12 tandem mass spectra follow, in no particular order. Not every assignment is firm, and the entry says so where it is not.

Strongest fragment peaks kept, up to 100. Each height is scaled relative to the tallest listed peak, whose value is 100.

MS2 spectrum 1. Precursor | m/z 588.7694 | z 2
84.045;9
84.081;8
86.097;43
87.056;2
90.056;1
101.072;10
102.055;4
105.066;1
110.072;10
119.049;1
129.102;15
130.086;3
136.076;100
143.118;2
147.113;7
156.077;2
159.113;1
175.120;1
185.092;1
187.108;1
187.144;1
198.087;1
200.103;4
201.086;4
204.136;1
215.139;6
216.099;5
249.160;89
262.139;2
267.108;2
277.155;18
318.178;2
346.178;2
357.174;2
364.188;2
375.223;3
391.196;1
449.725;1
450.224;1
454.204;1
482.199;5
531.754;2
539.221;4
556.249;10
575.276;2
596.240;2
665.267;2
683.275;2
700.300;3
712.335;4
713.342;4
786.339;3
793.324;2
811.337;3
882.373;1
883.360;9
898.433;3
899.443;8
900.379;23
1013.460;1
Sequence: YINTEHGGSQA - 98%
Taxon: Mus musculus; Stretches of unproven order: T4-E5, H6-Q10
Annotation:
90.056  y1 +A
556.249  y6
786.339  y8 +TE
900.379  y9 +N
1013.460  y10 +I
277.155  b2 +YI
391.196  b3 +N
200.103  y2-H2O
201.086  y2-NH3
539.221  y6-NH3
882.373  y9-H2O
883.360  y9-NH3
249.160  a2
198.087  internal-NT-H2O
216.099  internal-NT
267.108  internal-EH
482.199  internal-NTEH
84.045  Imm-E-H2O
86.097  Imm-L/I
87.056  Imm-N
101.072  Imm-Q
102.055  Imm-E
110.072  Imm-H
136.076  Imm-Y

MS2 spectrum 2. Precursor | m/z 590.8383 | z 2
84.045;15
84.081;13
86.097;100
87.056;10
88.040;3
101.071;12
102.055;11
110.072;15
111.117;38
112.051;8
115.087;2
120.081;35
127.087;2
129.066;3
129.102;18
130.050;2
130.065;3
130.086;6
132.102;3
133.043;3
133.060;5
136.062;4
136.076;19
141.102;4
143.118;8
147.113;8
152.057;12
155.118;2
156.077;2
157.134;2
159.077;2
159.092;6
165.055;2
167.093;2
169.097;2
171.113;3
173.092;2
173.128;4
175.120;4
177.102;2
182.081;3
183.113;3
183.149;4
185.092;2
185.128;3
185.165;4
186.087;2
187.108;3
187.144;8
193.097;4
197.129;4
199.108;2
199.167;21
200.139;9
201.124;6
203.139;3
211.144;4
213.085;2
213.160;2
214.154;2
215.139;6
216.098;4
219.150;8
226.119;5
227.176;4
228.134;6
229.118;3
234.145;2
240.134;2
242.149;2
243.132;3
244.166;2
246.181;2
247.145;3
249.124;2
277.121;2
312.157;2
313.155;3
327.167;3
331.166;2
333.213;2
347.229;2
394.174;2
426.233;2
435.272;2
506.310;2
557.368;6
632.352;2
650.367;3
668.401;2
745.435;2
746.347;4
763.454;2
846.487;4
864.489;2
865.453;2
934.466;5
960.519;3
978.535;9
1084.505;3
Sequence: LIAHAGSLTNLA - 85%
Taxon: Mus musculus; Stretches of unproven order: A3-H4, G6-S7, L11-A12
Annotation:
203.139  y2 +LA
227.176  b2 +LI
435.272  b4 +AH
506.310  b5 +A
650.367  b7 +GS
763.454  b8 +L
864.489  b9 +T
978.535  b10 +N
185.128  y2-H2O
865.453  y9-H2O
632.352  b7-H2O
745.435  b8-H2O
846.487  b9-H2O
960.519  b10-H2O
216.098  internal-AGS
86.097  Imm-L/I
87.056  Imm-N
110.072  Imm-H

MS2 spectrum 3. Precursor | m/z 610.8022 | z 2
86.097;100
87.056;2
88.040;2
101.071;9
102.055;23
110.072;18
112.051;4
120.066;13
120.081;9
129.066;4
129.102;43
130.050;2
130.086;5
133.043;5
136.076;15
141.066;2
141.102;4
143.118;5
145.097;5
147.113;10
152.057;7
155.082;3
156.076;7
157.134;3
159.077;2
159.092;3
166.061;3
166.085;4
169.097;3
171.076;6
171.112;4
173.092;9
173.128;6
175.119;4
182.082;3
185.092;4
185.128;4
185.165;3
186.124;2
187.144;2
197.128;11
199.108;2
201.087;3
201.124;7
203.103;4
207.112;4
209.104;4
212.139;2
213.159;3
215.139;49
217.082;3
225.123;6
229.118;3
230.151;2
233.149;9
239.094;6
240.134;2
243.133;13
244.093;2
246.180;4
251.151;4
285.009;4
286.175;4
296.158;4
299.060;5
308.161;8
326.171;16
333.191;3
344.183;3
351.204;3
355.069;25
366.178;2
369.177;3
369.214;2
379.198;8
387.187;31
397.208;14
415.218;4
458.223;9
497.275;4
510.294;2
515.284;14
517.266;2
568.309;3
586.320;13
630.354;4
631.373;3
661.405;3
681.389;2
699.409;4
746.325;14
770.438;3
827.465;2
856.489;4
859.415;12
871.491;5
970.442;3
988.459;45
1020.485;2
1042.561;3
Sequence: KGESQTDIEIT - 98%
Taxon: Mus musculus; Stretches of unproven order: K1-G2, E3-D7
Annotation:
120.066  y1 +T
233.149  y2 +I
186.124  b2 +KG
746.325  b7
859.415  b8 +I
988.459  b9 +E
102.055  y1-H2O
215.139  y2-H2O
344.183  y3-H2O
169.097  b2-NH3
970.442  b9-H2O
458.223  internal-QTDI
86.097  Imm-L/I
88.040  Imm-D
101.071  Imm-Q

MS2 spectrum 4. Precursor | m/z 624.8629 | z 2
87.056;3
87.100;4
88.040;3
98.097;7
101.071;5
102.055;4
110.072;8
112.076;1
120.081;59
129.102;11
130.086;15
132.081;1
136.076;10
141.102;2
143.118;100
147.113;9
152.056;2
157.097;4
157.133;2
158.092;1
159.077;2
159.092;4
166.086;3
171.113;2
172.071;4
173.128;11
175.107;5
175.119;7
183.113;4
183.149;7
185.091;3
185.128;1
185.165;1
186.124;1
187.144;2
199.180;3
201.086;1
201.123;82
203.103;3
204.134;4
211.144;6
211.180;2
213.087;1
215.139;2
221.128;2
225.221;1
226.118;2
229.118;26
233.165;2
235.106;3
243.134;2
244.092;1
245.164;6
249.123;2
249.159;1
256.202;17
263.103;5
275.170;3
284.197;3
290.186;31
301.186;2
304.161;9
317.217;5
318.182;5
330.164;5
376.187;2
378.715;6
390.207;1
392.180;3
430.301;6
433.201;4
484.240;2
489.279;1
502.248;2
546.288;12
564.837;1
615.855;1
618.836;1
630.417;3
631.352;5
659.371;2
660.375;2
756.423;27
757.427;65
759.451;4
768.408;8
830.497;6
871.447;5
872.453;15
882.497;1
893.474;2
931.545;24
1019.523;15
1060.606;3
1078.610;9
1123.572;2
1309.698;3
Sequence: (cam)-LFTAESLIGLK - 70%
Annotation:
147.113  y1 +K
317.217  y3 +GL
430.301  y4 +I
630.417  y6 +SL
830.497  y8 +AE
931.545  y9 +T
1078.610  y10 +F
171.113  b1 +(cam)-L
318.182  b2 +F
129.102  y1-H2O
130.086  y1-NH3
1060.606  y10-H2O
143.118  a1
290.186  a2
615.855  p-H2O 2+
284.197  internal-LIG
330.164  internal-ESL
102.055  Imm-E
120.081  Imm-F

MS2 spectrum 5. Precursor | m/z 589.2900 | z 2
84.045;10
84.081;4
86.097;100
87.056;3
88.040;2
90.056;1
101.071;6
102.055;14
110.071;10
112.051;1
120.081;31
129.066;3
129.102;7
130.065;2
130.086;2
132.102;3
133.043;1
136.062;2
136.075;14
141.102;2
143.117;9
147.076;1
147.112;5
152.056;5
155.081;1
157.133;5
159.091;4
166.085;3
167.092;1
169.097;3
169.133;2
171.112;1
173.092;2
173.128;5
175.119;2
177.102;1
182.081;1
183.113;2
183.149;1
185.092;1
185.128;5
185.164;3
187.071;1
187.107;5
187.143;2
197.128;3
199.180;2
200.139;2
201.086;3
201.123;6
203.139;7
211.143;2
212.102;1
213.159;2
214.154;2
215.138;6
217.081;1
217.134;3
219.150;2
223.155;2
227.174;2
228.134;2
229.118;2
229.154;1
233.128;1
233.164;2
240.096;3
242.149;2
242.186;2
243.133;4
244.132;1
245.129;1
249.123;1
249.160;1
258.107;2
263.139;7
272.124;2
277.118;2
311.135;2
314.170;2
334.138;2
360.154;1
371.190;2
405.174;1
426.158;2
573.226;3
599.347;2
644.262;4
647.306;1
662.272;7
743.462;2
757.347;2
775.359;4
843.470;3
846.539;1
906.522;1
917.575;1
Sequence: EQADFAIEALA - 65%
Annotation:
90.056  y1 +A
203.139  y2 +L
258.107  b2 +EQ
662.272  b6
775.359  b7 +I
185.128  y2-H2O
240.096  b2-H2O
311.135  b3-H2O
426.158  b4-H2O
573.226  b5-H2O
644.262  b6-H2O
757.347  b7-H2O
102.055  a1
173.092  internal-EA-CO
187.071  internal-AD
201.086  internal-EA
215.138  internal-IE-CO
243.133  internal-IE
314.170  internal-AIE
334.138  internal-ADF
405.174  internal-ADFA
84.045  Imm-E-H2O
86.097  Imm-L/I
88.040  Imm-D
101.071  Imm-Q
120.081  Imm-F

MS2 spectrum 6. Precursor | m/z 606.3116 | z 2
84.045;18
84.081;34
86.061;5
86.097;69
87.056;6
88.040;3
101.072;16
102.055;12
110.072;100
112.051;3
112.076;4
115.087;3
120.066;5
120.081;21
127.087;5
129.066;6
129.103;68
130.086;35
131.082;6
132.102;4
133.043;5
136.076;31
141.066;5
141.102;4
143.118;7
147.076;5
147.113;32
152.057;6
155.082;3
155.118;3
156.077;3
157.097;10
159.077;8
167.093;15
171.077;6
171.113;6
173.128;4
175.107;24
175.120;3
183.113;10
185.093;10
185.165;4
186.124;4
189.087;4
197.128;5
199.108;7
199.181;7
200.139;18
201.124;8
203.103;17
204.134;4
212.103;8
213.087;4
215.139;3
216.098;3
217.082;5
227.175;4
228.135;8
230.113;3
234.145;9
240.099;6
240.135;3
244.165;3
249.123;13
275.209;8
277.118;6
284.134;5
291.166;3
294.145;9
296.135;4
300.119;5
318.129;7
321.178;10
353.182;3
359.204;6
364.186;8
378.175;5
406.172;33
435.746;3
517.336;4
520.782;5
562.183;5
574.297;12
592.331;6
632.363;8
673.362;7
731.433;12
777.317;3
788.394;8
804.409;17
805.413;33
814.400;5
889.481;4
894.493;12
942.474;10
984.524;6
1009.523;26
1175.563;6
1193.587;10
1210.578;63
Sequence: TTDYVDEIKK - 99%
Taxon: Mus musculus; Stretches of unproven order: E7-I8
Annotation:
147.113  y1 +K
275.209  y2 +K
517.336  y4 +EI
632.363  y5 +D
731.433  y6 +V
894.493  y7 +Y
1009.523  y8 +D
203.103  b2 +TT
318.129  b3 +D
129.103  y1-H2O
130.086  y1-NH3
185.093  b2-H2O
300.119  b3-H2O
175.107  a2
84.045  Imm-E-H2O
84.081  Imm-K-NH3
86.097  Imm-L/I
88.040  Imm-D
102.055  Imm-E
136.076  Imm-Y

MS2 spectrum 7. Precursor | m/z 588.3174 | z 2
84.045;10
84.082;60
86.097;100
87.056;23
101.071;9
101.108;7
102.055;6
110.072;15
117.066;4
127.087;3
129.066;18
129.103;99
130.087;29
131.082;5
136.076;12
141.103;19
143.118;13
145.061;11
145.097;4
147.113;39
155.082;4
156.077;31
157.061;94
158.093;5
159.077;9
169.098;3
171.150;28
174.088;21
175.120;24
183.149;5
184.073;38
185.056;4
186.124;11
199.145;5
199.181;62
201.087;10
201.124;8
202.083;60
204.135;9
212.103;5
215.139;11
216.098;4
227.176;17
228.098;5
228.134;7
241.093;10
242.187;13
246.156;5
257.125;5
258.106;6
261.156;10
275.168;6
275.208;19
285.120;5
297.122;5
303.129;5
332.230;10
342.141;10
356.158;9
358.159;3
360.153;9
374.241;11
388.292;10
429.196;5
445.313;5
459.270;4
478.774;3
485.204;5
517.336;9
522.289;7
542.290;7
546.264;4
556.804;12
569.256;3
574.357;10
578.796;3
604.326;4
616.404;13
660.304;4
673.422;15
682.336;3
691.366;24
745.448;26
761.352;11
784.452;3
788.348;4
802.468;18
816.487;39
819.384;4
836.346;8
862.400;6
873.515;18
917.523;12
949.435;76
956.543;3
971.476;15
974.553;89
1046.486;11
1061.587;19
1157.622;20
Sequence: unknown

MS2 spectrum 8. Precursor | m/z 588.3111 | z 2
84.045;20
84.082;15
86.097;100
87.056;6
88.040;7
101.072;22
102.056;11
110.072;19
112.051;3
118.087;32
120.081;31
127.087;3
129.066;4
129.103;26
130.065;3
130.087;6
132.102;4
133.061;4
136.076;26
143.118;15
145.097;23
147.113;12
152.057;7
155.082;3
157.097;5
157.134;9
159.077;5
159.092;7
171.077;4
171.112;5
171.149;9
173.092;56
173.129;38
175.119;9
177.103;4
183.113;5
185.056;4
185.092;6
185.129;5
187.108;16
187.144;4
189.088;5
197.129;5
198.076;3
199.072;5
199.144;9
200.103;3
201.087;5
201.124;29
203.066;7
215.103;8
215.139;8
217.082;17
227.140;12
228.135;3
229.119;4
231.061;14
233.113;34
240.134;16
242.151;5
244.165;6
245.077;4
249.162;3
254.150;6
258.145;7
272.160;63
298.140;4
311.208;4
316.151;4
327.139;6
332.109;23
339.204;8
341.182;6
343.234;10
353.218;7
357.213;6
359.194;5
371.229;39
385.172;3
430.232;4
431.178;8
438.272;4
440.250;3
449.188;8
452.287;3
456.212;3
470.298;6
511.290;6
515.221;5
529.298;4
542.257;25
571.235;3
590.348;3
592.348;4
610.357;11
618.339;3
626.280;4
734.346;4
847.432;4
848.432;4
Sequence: TAVVVGTVTDDV - 99%
Taxon: Mus musculus; Stretches of unproven order: T1-A2, G6-V8, T9-D10
Annotation:
118.087  y1 +V
233.113  y2 +D
449.188  y4 +TD
173.092  b2 +TA
272.160  b3 +V
371.229  b4 +V
470.298  b5 +V
215.103  y2-H2O
431.178  y4-H2O
155.082  b2-H2O
254.150  b3-H2O
353.218  b4-H2O
452.287  b5-H2O
610.357  b7-H2O
145.097  a2
244.165  a3
343.234  a4
240.134  internal-VGT-H2O
258.145  internal-VGT
298.140  internal-VTD-H2O
316.151  internal-VTD
332.109  internal-TDD
357.213  internal-VVGT
359.194  internal-GTVT
88.040  Imm-D

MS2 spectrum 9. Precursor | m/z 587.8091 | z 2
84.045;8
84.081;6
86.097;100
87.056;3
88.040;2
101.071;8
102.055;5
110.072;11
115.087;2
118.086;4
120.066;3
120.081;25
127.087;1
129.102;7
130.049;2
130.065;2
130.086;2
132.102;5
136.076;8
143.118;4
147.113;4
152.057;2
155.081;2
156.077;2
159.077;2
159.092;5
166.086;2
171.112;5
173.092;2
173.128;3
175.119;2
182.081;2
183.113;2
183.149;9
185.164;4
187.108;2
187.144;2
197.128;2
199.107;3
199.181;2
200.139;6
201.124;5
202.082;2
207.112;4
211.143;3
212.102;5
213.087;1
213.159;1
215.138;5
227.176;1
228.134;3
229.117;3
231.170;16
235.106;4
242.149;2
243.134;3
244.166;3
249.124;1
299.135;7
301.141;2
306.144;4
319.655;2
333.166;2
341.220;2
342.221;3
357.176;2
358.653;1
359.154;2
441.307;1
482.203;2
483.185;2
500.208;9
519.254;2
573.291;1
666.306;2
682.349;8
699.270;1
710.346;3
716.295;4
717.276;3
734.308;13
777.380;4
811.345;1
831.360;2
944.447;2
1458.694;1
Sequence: FSPNSSNPIIV - 70%
Annotation:
118.086  y1 +V
231.170  y2 +I
441.307  y4 +PI
235.106  b2 +FS
734.308  b7
831.360  b8 +P
944.447  b9 +I
213.159  y2-H2O
716.295  b7-H2O
717.276  b7-NH3
207.112  a2
183.149  internal-PI-CO
199.181  internal-II-CO
202.082  internal-NS
211.143  internal-PI
212.102  internal-PN
227.176  internal-II
299.135  internal-SPN
500.208  internal-PNSSN
86.097  Imm-L/I
87.056  Imm-N
120.081  Imm-F

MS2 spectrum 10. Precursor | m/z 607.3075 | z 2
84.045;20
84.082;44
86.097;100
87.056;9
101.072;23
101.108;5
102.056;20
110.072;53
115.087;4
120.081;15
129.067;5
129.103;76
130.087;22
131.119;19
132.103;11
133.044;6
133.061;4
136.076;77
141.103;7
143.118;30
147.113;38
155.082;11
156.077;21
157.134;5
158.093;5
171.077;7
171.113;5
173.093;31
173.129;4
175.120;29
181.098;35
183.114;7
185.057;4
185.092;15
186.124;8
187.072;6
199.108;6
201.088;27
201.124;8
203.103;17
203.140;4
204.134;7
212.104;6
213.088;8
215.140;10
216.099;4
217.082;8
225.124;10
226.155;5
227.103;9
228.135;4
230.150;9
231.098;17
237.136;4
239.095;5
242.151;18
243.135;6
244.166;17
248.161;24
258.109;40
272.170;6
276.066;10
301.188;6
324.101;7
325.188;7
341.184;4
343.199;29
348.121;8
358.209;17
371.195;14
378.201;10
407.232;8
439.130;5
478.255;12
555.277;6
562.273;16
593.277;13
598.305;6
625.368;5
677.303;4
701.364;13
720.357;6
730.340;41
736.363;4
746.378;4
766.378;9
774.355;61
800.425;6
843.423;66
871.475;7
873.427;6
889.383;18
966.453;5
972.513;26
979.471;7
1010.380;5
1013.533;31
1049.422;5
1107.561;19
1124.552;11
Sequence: AEGIIHDTETK - 99%
Taxon: Mus musculus; Stretches of unproven order: A1-E2, T8-E9
Annotation:
147.113  y1 +K
248.161  y2 +T
478.255  y4 +TE
593.277  y5 +D
730.340  y6 +H
843.423  y7 +I
1013.533  y9 +GI
201.088  b2 +AE
258.109  b3 +G
371.195  b4 +I
736.363  b7 +IHD
966.453  b9 +TE
129.103  y1-H2O
130.087  y1-NH3
230.150  y2-H2O
1124.552  y10-H2O
173.093  a2
343.199  a4
598.305  p-H2O 2+
84.045  Imm-E-H2O
84.082  Imm-K-NH3
86.097  Imm-L/I
101.108  Imm-K
102.056  Imm-E
110.072  Imm-H

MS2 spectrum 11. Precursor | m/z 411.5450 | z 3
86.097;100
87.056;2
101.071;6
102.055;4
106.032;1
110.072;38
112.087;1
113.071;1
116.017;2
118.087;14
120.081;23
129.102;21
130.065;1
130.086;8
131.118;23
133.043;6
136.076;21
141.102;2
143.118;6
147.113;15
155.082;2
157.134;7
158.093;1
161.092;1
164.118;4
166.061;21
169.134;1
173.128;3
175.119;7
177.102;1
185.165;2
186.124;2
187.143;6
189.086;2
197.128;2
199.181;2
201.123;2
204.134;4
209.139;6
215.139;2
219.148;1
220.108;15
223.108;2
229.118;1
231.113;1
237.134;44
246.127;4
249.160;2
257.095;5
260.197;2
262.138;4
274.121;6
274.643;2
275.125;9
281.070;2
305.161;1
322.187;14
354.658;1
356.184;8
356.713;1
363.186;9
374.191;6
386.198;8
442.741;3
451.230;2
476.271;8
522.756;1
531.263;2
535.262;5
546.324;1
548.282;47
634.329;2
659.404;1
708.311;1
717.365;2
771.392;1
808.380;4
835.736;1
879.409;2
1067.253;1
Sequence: VHPNSVHIC(cam)AV - 99%
Taxon: Mus musculus; Stretches of unproven order: V1-H2, P3-S5
Annotation:
118.087  y1 +V
237.134  b2 +VH
535.262  b5 +PNS
634.329  b6 +V
771.392  b7 +H
386.198  b7 2+
442.741  b8 2+ +I
522.756  b9 2+ +C(cam)
209.139  a2
86.097  Imm-L/I
87.056  Imm-N
110.072  Imm-H
133.043  Imm-C(cam)

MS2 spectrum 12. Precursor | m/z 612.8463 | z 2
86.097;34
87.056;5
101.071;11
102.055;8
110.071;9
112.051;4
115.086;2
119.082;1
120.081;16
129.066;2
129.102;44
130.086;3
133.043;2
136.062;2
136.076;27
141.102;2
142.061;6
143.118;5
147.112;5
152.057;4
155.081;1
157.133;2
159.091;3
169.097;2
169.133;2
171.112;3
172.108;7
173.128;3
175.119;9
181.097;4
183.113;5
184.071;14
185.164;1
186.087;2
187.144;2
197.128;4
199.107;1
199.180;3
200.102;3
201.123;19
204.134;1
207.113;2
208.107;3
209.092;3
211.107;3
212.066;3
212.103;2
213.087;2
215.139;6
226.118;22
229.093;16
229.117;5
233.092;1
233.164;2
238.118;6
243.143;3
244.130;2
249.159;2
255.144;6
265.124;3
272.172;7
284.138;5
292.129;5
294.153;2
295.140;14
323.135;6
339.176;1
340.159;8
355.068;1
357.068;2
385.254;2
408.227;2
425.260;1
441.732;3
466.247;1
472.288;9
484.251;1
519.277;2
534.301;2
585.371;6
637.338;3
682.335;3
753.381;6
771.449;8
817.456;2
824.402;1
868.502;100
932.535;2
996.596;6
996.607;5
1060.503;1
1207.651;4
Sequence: (cam)-GNKPWISLPR - 65%
Annotation:
175.119  y1 +R
272.172  y2 +P
385.254  y3 +L
472.288  y4 +S
585.371  y5 +I
771.449  y6 +W
868.502  y7 +P
996.596  y8 +K
229.093  b2 +(cam)-GN
255.144  y2-NH3
212.066  b2-NH3
339.176  b3-H2O
340.159  b3-NH3
87.056  a1
484.251  internal-PWIS
86.097  Imm-L/I
159.091  Imm-W

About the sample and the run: Taxonomy: Mus musculus. The study asks how deficiency of insulin-degrading enzyme (IDE) affects protein homeostasis and the unfolded protein response in pancreatic beta cells. Islets from three IDE knockout and three wild-type non-obese diabetic (NOD) mice were compared by label-free proteomics, each sample injected three times. Islets (~100 per mouse) lysed in RIPA, ethanol-precipitated, reduced/alkylated (TCEP/CAA), trypsin digested; nanoLC on 50 cm C18 column, 180 min gradient, Q Exactive Plus, top-10 data-dependent HCD, triplicate injections. Proteolytic enzyme: trypsin. Multiply charged fragments may be listed at their singly charged m/z, since the data were charge-deconvoluted.